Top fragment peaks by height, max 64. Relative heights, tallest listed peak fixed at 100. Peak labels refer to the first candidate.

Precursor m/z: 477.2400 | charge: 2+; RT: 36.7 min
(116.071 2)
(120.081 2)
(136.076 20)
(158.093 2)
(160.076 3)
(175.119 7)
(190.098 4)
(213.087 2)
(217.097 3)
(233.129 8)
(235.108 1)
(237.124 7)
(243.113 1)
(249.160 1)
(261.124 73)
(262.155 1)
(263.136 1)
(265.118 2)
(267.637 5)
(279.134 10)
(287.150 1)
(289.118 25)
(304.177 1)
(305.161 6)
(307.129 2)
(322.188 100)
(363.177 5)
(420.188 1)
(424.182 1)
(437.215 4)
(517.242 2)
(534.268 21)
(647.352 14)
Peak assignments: {"y1 +R": 175.119, "y2 +F": 322.188, "y3 +D": 437.215, "y4 +P": 534.268, "y4++": 267.637, "y5 +L": 647.352, "b2 +(+42.01)-TY": 307.129, "y1-NH3": 158.093, "y2-H2O": 304.177, "y2-NH3": 305.161, "y3-NH3": 420.188, "y4-NH3": 517.242, "b2-H2O": 289.118, "a1": 116.071, "a2": 279.134, "int(PD)": 213.087, "immonium F": 120.081, "immonium Y": 136.076}
Best hit: (+42.01)-TYLPDFR
Confidence: secure
Calculated mass: 952.4654 Da
Matched intensity: 67%
Cleavages seen: 5 of 6
Taxon: Homo sapiens
Residues the ladder does not order: T1-Y2

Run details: Sample: Homo sapiens. Protein digestion was performed with trypsin. Fragmentation was carried out by HCD.